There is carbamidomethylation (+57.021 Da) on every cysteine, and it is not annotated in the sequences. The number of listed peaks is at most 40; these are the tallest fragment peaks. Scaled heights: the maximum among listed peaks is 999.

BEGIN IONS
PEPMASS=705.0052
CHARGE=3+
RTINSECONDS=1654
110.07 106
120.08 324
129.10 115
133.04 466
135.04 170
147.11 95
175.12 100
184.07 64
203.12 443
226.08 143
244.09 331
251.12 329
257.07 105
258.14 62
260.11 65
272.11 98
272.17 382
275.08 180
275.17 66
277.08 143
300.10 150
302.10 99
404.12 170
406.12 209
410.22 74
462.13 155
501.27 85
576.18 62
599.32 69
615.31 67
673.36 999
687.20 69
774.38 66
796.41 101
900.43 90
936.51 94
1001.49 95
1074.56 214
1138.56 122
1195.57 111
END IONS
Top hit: FMQDPSLVGHTGLDNPEQK
P(correct): 0.99
PTMs: none
Calculated mass: 2111.9946 Da
Precursor error: -0.4 ppm
Matched intensity: 26%
Backbone bonds with an ion: 9 of 18
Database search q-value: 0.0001
Protein: NEDD4-binding protein 2 (N4BP2, Q86UW6)
Position in protein: 1441-1459
Observed mass: 2111.994 Da
Residues the ladder does not order: F1-D4, P5-V8, G12-D14, P16-E17
Ions assigned:
a(2)+: 251.12
imm. F: 120.08
y(10)+: 1138.56
y(1)-H2O+: 129.10
y(11)+: 1195.57
imm. H: 110.07
y(15)++: 796.41
y(1)+: 147.11
y(9)+: 1001.49
y(8)+: 900.43
y(4)+: 501.27
y(5)+: 615.31
y(2)+: 275.17
y(2)-NH3+: 258.14

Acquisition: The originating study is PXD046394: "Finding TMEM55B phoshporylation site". Material from Homo sapiens was analysed. The sample: strain: U2OS; material: cells; genotype: TMEM55B wild type-GFP expression (adenovirus); extract: GFP pull-down, gel band, chymotrypsin digest. The mass spectrometer used was Orbitrap Fusion Lumos, with HCD as the fragmentation method.